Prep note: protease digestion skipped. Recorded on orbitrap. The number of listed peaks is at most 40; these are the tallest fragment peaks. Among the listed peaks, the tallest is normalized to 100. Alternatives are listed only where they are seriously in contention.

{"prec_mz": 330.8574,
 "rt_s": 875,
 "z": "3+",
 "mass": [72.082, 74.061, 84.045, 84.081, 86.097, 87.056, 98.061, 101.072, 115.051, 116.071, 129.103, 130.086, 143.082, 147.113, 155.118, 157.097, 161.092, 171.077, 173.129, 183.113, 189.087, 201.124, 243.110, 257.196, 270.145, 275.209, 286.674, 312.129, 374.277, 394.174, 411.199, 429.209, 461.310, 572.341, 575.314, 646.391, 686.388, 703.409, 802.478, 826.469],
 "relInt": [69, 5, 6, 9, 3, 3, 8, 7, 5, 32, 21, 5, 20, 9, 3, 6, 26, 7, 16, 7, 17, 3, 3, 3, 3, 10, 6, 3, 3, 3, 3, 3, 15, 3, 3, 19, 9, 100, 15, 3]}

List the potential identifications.
STVGGQSVKK (0.99)

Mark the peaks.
[(703.409, "y7+"), (72.082, "immonium V"), (161.092, "a2+"), (129.103, "y1-H2O+"), (646.391, "y6+"), (189.087, "b2+"), (173.129, "int TV-CO"), (461.310, "y4+"), (802.478, "y8+"), (275.209, "y2+"), (686.388, "y7-NH3+"), (147.113, "y1+"), (84.081, "immonium K-NH3"), (183.113, "int TV-H2O"), (101.072, "immonium Q"), (171.077, "b2-H2O+"), (157.097, "int VG"), (286.674, "y5-NH3++"), (84.045, "immonium Q-NH3"), (130.086, "y1-NH3+"), (115.051, "int GG"), (74.061, "y1++"), (270.145, "b3-H2O+"), (572.341, "y5-NH3+"), (374.277, "y3+"), (243.110, "int GGQ"), (87.056, "int GG-CO"), (201.124, "int TV"), (257.196, "y2-H2O+")]

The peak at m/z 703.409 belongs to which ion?
Ion y7+ is the peak at m/z 703.409: the last 7 residues (GGQSVKK), charge 1+.

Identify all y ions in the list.
y1, y2, y3, y4, y6, y7 and y8.

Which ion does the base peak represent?
Peak m/z 703.409 -> y7+: the last 7 residues (GGQSVKK), charge 1+.